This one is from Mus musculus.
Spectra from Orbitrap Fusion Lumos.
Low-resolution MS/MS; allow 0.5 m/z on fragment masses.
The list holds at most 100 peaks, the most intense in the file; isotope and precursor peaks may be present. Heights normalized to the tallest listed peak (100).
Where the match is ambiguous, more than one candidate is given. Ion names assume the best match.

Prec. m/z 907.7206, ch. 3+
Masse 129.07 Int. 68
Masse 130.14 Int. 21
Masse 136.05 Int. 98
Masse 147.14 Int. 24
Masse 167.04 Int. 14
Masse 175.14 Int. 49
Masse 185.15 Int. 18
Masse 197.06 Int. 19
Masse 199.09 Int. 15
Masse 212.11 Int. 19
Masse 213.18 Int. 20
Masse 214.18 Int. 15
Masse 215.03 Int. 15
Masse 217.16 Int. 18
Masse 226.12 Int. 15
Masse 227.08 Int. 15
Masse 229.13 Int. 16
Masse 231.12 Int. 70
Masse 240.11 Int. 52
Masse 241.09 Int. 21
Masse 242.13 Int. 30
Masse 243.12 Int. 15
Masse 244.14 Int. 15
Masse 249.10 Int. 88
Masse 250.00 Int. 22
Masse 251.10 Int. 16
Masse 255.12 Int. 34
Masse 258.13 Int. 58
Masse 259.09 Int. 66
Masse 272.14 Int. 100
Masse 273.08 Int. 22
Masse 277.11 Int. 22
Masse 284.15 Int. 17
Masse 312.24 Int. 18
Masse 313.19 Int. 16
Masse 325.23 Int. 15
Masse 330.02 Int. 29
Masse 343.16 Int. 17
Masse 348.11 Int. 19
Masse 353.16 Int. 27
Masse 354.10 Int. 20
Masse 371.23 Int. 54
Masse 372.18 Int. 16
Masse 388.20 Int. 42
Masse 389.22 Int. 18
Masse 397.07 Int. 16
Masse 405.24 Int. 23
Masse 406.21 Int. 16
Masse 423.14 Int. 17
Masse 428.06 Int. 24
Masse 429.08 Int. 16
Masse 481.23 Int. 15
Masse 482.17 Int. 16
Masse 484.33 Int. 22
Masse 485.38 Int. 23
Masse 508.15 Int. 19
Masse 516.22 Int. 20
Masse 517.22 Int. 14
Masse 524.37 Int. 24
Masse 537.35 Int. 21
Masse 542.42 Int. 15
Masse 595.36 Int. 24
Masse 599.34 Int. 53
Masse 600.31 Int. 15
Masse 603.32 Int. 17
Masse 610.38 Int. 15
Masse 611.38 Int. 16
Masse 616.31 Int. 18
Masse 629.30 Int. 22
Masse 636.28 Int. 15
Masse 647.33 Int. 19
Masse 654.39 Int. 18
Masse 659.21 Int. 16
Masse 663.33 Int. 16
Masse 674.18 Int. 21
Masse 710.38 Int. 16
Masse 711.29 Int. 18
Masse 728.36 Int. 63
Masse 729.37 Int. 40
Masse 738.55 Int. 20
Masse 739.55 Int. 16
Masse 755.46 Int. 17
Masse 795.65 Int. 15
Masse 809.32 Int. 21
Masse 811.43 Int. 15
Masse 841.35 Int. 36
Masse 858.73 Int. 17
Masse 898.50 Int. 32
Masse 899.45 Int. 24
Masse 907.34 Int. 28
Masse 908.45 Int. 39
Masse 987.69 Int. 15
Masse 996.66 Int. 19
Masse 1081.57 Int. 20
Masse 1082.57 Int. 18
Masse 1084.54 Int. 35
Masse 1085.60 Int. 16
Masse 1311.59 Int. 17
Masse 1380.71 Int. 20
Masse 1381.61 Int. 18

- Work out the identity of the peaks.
  175.14 [y1 +R] | 272.14 [y2 +P] | 371.23 [y3 +V] | 485.38 [y4 +N] | 599.34 [y5 +N] | 728.36 [y6 +E] | 841.35 [y7 +I] | 898.50 [y8 +G] | 277.11 [b2 +EF] | 647.33 [b5 +EQI] | 255.12 [y2-NH3] | 710.38 [y6-H2O] | 711.29 [y6-NH3] | 1081.57 [y10-H3PO4] | 1311.59 [y12-H3PO4] | 259.09 [b2-H2O] | 516.22 [b4-H2O] | 629.30 [b5-H2O] | 249.10 [a2] | 372.18 [y3 13C] | 600.31 [y5 13C]

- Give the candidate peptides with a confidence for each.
  * EFEQIEQLKS[Phospho]DDS[Phospho]NGIENNVPR (firm)